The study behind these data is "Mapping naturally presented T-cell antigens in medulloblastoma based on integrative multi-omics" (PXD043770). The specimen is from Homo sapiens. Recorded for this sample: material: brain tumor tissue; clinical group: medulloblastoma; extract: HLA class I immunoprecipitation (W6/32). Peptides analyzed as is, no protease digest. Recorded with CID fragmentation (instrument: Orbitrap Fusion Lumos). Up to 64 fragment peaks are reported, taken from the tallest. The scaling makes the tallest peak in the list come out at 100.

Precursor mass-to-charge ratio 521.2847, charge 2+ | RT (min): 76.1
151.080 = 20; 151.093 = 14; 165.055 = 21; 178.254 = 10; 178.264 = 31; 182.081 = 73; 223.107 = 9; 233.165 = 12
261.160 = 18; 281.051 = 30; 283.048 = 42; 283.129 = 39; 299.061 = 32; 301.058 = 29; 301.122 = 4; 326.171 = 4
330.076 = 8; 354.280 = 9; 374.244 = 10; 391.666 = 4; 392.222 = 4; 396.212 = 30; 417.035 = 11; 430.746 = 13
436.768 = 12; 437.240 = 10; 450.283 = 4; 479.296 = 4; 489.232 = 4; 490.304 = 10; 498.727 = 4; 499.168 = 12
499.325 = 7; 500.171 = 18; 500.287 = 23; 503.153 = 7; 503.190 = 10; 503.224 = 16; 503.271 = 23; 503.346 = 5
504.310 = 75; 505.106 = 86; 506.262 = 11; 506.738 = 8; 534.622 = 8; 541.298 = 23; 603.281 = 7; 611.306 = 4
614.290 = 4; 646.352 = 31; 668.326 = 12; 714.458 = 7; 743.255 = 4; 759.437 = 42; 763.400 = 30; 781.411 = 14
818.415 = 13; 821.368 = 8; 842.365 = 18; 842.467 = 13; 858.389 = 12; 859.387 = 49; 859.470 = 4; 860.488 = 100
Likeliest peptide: FILGSQLTY (0.99)
Monoisotopic mass: 1040.5542 Da
Mass error: +0.6 ppm
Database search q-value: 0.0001
Species: Homo sapiens
Neutral mass: 1040.555 Da
Assigned peaks: y1 182.081, y2 283.129, y3 396.212, y5 611.306, y6 668.326, y7 781.411, b2 261.160, b3 374.244, b6 646.352, b7 759.437, b8 860.488, y4-18 506.262, y7-18 763.400, b5-18 500.287, a2 233.165